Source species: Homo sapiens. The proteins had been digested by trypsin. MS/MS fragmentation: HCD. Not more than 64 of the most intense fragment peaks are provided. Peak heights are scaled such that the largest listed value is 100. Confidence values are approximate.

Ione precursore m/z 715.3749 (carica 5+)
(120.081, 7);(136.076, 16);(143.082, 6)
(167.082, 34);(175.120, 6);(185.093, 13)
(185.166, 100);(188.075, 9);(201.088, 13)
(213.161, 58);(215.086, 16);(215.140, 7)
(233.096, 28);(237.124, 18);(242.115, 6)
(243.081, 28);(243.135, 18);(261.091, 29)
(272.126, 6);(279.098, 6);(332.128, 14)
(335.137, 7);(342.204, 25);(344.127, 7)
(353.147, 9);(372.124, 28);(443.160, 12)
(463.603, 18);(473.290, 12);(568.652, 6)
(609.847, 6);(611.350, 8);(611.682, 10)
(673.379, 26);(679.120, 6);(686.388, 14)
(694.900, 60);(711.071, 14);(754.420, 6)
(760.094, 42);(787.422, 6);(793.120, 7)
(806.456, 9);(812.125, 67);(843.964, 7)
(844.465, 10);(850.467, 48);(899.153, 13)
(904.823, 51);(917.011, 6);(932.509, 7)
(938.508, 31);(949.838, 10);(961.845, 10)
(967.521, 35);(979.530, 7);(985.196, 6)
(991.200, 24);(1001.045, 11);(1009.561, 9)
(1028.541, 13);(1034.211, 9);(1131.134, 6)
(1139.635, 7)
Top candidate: VLEMEASTYDGVFIWKISDFARKRQEAVAGR
ID confidence: very strong
Next best: -
Elemental formula: C160H250N44O47S | Source protein: TNF receptor-associated factor 2 (TRAF2, Q12933) | Observed mass: 3571.838 Da | Order not fixed by the main ion series: V1-L2, I17-D19, F20-E26, A27-G30
Ions assigned: 120.081 [F immonium] | 136.076 [Y immonium] | 175.120 [y1] | 185.166 [a2] | 201.088 [internal EA] | 213.161 [b2] | 215.140 [internal LE-CO] | 233.096 [internal EM-CO] | 243.081 [internal EM-H2O] | 243.135 [internal LE] | 261.091 [internal EM] | 272.126 [internal DGV] | 279.098 [internal YD] | 332.128 [internal MEA] | 342.204 [b3] | 463.603 [y12+++] | 473.290 [y5] | 568.652 [y15+++] | 611.350 [y16+++] | 611.682 [y16+++ M+1] | 673.379 [y17+++] | 686.388 [y12-NH3++] | 694.900 [y12++] | 711.071 [y18+++] | 760.094 [y19+++] | 787.422 [y14-NH3++] | 793.120 [y20+++] | 812.125 [y21+++] | 843.964 [y15-NH3++] | 844.465 [y15-NH3++ M+1] | 850.467 [y22+++] | 904.823 [y23+++] | 938.508 [y24+++] | 967.521 [y25+++] | 991.200 [y26+++] | 1001.045 [y17-NH3++] | 1009.561 [y17++] | 1034.211 [y27+++] | 1131.134 [y19-NH3++] | 1139.635 [y19++]